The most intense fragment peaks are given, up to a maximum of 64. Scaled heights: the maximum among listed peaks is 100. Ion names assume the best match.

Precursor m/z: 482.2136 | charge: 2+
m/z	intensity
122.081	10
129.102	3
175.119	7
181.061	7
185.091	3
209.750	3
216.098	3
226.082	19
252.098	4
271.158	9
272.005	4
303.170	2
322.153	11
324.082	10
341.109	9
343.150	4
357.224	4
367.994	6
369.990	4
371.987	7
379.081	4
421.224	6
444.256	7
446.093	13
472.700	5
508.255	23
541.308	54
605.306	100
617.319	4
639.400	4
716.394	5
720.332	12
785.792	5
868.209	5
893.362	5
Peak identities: 175.119 is y1+ +R, 322.153 is y2+ +M(+15.99), 421.224 is y3+ +V, 508.255 is y4+ +S, 605.306 is y5+ +P, 720.332 is y6+ +D, 357.224 is y3-CH4SO+, 444.256 is y4-CH4SO+, 541.308 is y5-CH4SO+, 226.082 is b2-H2O+, 341.109 is b3-H2O+, 216.098 is a2+, 185.091 is int(PS)
Proposed sequence: ENDPSVM(+15.99)R
Confidence in the match: 0.99
Close rivals: nothing close
PTMs: oxidation on M7
Calculated monoisotopic mass: 962.4127 Da
Precursor mass error: -0.1 ppm
Order taken from the database: E1-N2

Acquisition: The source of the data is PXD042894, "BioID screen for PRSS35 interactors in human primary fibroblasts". The material is from Homo sapiens. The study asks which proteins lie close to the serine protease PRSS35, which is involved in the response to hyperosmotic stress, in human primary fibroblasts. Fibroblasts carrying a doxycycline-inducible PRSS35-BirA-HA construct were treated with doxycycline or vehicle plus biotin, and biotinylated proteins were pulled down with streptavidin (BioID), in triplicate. Sample conditions: strain: primary fibroblasts; material: cells; genotype: doxycycline-inducible PRSS35-BirA-HA; treatment: vehicle (DMSO) + biotin; dose: 50 uM biotin; time: 16 h pre-treatment then 24 h with biotin; extract: streptavidin pull-down of biotinylated proteins. Peptides were produced with trypsin as the protease. Measurements were performed with Q Exactive HF as the instrument.